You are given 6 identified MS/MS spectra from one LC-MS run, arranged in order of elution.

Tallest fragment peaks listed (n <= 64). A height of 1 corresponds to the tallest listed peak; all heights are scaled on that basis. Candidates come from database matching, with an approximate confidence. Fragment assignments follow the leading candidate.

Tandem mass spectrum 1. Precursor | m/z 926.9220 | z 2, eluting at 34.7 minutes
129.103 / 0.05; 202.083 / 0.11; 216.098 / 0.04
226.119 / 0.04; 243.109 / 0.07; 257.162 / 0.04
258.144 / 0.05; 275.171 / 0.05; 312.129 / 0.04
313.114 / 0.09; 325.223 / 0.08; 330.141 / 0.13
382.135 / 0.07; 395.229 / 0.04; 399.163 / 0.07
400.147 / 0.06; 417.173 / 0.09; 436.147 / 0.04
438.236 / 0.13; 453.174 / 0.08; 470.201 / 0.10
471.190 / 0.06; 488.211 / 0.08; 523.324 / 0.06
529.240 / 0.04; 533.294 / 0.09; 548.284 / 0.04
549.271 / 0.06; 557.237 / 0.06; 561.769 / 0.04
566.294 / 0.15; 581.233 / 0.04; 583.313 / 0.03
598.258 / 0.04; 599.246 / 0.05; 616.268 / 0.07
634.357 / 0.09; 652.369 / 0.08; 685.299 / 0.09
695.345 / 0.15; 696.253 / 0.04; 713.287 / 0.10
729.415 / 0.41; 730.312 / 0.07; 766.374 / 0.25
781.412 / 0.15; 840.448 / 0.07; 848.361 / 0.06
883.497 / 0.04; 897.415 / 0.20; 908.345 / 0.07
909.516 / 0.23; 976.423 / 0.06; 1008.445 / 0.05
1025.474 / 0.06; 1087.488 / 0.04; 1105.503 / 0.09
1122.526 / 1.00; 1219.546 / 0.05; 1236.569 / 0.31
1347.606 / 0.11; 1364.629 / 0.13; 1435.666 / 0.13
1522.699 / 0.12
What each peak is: y2 +QK at 275.171 | y3 +Y at 438.236 | y4 +Q at 566.294 | y6 +AE at 766.374 | y7 +M at 897.415 | y8 +Q at 1025.474 | y9 +P at 1122.526 | y9^2 at 561.769 | y10 +N at 1236.569 | y11 +Q at 1364.629 | y12 +A at 1435.666 | y13 +S at 1522.699 | b2 +SN at 202.083 | b3 +Q at 330.141 | b4 +S at 417.173 | b5 +A at 488.211 | b6 +Q at 616.268 | b7 +N at 730.312 | y1-H2O at 129.103 | y2-H2O at 257.162 | y2-NH3 at 258.144 | y4-H2O at 548.284 | y4-NH3 at 549.271 | y8-NH3 at 1008.445 | y9-NH3 at 1105.503 | y10-NH3 at 1219.546 | y11-NH3 at 1347.606 | b3-H2O at 312.129 | b3-NH3 at 313.114 | b4-H2O at 399.163 | b4-NH3 at 400.147 | b5-H2O at 470.201 | b6-H2O at 598.258 | b6-NH3 at 599.246 | b7-NH3 at 713.287 | internal QS at 216.098 | internal PQ at 226.119 | internal NQ at 243.109 | internal PQMAE at 557.237 | internal PQMAEQ at 685.299
Candidates:
  SNQSAQNPQMAEQYQK with an M+1 precursor (confidence 0.99)

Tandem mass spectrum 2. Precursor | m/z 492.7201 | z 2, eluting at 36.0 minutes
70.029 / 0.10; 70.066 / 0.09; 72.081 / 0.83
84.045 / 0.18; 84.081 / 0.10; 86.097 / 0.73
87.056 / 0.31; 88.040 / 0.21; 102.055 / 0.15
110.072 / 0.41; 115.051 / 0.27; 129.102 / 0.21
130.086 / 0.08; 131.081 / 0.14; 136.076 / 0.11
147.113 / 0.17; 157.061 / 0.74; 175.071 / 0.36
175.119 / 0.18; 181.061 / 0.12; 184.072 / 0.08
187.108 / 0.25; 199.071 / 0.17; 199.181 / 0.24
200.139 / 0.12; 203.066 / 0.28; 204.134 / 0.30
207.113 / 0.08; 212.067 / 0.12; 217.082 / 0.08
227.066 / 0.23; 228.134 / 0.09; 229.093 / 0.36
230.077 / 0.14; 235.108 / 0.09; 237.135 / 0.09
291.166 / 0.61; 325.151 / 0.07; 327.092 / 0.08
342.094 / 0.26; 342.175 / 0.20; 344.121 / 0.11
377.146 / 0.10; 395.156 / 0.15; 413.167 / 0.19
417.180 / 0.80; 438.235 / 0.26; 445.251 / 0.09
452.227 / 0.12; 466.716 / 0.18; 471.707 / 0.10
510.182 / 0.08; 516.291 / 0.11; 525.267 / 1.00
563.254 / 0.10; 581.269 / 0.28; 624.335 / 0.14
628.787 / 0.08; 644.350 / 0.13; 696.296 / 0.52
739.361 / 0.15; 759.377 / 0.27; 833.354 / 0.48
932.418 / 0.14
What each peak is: y1 +K at 147.113 | y2 +G at 204.134 | y3 +S at 291.166 | y4 +F at 438.235 | y5 +S at 525.267 | y6 +V at 624.335 | y7 +D at 739.361 | y1-H2O at 129.102 | y1-NH3 at 130.086 | y2-NH3 at 187.108 | b2-H2O at 227.066 | b3-H2O at 342.094 | a1 at 102.055 | a2 at 217.082 | Imm-V at 72.081 | Imm-E-H2O at 84.045 | Imm-K-NH3 at 84.081 | Imm-D at 88.040
Candidates:
  EDDVSFSGK with an M+1 precursor (confidence 0.99)

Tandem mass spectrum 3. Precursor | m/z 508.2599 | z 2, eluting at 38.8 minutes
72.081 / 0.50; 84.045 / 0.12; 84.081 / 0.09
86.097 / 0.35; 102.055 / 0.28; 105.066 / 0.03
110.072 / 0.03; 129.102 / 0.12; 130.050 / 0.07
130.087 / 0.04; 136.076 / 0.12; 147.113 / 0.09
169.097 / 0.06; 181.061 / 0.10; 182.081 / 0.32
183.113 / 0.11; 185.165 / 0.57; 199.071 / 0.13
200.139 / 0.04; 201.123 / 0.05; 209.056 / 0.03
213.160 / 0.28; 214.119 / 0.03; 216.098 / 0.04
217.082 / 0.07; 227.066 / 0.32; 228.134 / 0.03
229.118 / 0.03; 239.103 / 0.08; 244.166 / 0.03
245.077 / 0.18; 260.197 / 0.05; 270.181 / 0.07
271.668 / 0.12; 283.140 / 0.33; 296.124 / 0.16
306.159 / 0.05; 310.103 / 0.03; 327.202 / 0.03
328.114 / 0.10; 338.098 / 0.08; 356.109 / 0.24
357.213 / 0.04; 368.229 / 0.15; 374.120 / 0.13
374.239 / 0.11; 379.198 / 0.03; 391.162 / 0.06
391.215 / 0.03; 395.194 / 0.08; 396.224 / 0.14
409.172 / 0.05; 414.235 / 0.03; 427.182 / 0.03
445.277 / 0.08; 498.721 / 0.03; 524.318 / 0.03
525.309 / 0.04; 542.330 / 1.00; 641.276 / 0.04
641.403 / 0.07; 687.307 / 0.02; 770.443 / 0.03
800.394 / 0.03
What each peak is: y1 +K at 147.113 | y2 +L at 260.197 | y3 +N at 374.239 | y4 +A at 445.277 | y5 +P at 542.330 | y5^2 at 271.668 | y6 +V at 641.403 | y7 +E at 770.443 | b2 +ED at 245.077 | b3 +E at 374.120 | b6 +VPA at 641.276 | y1-H2O at 129.102 | y1-NH3 at 130.087 | y3-NH3 at 357.213 | y5-NH3 at 525.309 | b2-H2O at 227.066 | b3-H2O at 356.109 | a1 at 102.055 | a2 at 217.082 | internal PA at 169.097 | internal NL-CO at 200.139 | internal EV-CO at 201.123 | internal NL at 228.134 | internal EV at 229.118 | internal PAN at 283.140 | internal PANL at 396.224 | Imm-V at 72.081 | Imm-E-H2O at 84.045 | Imm-K-NH3 at 84.081 | Imm-L/I at 86.097
Candidates:
  EDEVPANLK with an M+1 precursor (confidence 0.99)

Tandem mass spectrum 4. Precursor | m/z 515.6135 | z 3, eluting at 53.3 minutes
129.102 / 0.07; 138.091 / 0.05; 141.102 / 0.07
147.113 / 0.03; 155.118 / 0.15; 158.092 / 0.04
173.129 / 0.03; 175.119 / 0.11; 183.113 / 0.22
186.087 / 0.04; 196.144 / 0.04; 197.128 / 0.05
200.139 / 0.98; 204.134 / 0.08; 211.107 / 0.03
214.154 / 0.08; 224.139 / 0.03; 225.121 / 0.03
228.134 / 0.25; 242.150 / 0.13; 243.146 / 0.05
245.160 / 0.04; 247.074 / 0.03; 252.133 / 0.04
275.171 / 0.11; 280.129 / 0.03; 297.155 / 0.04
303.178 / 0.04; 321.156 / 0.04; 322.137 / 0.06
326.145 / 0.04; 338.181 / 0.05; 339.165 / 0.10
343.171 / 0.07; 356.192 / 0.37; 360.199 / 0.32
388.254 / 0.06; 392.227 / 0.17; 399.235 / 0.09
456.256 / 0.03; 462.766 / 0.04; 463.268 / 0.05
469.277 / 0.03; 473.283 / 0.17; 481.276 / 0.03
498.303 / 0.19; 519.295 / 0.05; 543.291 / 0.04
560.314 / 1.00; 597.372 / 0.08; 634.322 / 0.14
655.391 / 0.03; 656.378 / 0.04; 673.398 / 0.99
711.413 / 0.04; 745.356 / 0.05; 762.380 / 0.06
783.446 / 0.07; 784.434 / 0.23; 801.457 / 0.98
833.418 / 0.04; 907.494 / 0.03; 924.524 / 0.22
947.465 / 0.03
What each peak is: y1 +K at 147.113 | y2 +G at 204.134 | y3 +A at 275.171 | y3^2 at 138.091 | y4 +L at 388.254 | y5 +M at 519.295 | y6 +D at 634.322 | y7 +Q at 762.380 | y8 +A at 833.418 | y9 +N at 947.465 | b2 +NK at 243.146 | b4 +GV at 399.235 | b5 +V at 498.303 | b6 +V at 597.372 | b7 +N at 711.413 | y1-H2O at 129.102 | y7-NH3 at 745.356 | b5-NH3 at 481.276
Candidates:
  NKGVVVNAQDMLAGK with an M+1 precursor (confidence 0.90)

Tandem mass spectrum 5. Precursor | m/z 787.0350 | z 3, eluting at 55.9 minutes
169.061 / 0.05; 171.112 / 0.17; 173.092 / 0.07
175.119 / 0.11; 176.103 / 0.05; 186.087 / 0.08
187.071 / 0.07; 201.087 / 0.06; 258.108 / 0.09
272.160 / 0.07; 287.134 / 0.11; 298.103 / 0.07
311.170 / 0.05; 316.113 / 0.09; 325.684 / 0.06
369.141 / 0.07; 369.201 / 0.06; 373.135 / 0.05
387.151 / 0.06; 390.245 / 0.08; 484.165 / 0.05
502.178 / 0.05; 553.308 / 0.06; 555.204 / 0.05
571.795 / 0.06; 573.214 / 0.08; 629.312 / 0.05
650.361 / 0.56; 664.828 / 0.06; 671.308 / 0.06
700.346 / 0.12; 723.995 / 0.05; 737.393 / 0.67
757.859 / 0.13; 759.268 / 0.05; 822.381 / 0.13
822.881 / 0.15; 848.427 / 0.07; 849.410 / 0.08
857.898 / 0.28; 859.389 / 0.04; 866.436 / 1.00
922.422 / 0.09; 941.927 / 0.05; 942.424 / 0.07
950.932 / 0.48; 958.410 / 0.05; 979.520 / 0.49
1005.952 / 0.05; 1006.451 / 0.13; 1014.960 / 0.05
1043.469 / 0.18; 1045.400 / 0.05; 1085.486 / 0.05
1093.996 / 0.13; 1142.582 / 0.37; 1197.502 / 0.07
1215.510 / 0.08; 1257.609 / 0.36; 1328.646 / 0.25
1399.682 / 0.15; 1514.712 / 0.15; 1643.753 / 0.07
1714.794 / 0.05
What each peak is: y1 +R at 175.119 | y3 +SK at 390.245 | y4 +Y at 553.308 | y5 +P at 650.361 | y5^2 at 325.684 | y6 +S at 737.393 | y6^2 at 369.201 | y7 +E at 866.436 | y8 +I at 979.520 | y9 +Y at 1142.582 | y9^2 at 571.795 | y10 +D at 1257.609 | y10^2 at 629.312 | y11 +A at 1328.646 | y11^2 at 664.828 | y12 +A at 1399.682 | y12^2 at 700.346 | y13 +D at 1514.712 | y13^2 at 757.859 | y14 +E at 1643.753 | y14^2 at 822.381 | y15 +A at 1714.794 | y15^2 at 857.898 | y16^2 +E at 922.422 | y17^2 +G at 950.932 | y18^2 +Q at 1014.960 | y19^2 +G at 1043.469 | y20^2 +T at 1093.996 | b2 +VA at 171.112 | b3 +T at 272.160 | b10 at 958.410 | b13 +AAD at 1215.510 | y7-H2O at 848.427 | y7-NH3 at 849.410 | y17-H2O^2 at 941.927 | y17-NH3^2 at 942.424 | y18-H2O^2 at 1005.952 | y18-NH3^2 at 1006.451 | y20-NH3^2 at 1085.486 | b4-H2O at 311.170 | b13-H2O at 1197.502 | internal GE-H2O at 169.061 | internal AT at 173.092 | internal GQ at 186.087 | internal GE at 187.071 | internal EA at 201.087 | internal GEA at 258.108 | internal TGQ at 287.134 | internal AED-H2O at 298.103 | internal AED at 316.113 | internal DAAD at 373.135 | internal GEAE at 387.151 | y14^2 13C at 822.881
Candidates:
  VATGQGEAEDAADYIESPYSKR with an M+2 precursor (confidence 0.99)

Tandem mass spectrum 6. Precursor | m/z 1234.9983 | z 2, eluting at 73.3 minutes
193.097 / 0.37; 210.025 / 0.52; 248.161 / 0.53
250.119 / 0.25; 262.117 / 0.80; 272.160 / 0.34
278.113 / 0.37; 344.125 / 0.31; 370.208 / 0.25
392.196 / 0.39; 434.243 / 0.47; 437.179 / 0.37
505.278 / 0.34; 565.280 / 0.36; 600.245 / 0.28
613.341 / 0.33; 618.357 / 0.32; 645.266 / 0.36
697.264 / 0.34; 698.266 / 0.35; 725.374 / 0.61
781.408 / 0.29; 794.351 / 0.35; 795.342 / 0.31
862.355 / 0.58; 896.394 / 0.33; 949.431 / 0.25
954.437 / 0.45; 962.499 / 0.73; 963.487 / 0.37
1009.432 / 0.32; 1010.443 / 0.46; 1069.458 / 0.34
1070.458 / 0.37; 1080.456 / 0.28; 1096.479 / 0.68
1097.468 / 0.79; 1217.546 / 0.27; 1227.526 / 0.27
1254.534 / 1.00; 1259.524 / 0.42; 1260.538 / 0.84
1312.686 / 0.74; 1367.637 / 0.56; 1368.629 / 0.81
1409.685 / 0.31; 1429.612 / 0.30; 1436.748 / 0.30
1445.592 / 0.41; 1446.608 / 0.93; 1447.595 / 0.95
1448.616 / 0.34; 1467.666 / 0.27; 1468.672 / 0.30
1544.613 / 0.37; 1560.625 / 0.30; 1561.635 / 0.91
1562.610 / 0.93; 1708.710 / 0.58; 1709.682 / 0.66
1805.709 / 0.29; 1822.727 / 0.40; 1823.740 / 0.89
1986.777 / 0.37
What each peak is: y2 +TK at 248.161 | y3 +W at 434.243 | y4 +M at 565.280 | y6 +ND at 794.351 | y8 +NT at 1009.432 | y9 +S at 1096.479 | y10 +Y at 1259.524 | y12 +GE at 1445.592 | y13 +D at 1560.625 | y15 +N[+0.9840]F at 1822.727 | b5 at 645.266 | y15-NH3 at 1805.709 | a2 at 193.097 | y8 13C at 1010.443 | y10 13C at 1260.538 | y13 13C at 1561.635 | y15 13C at 1823.740
Candidates:
  GYFNYN[+0.9840]FDGEYSNTNDMWTK with an M+2 precursor (confidence 0.85)
  anything else (confidence 0.15)

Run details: Taxonomy: Segatella baroniae B14. Prevotella bryantii B14 was grown anaerobically with or without monensin (ethanol vehicle control) and sampled over 72 h for label-free proteomics. The design compares monensin-treated and control cultures across time points, with triplicate cultures. Experimental condition: strain: B14; material: cells; medium: M2-B. Proteins were subjected to digestion with trypsin. Fragmentation by HCD; spectra measured on Q Exactive HF.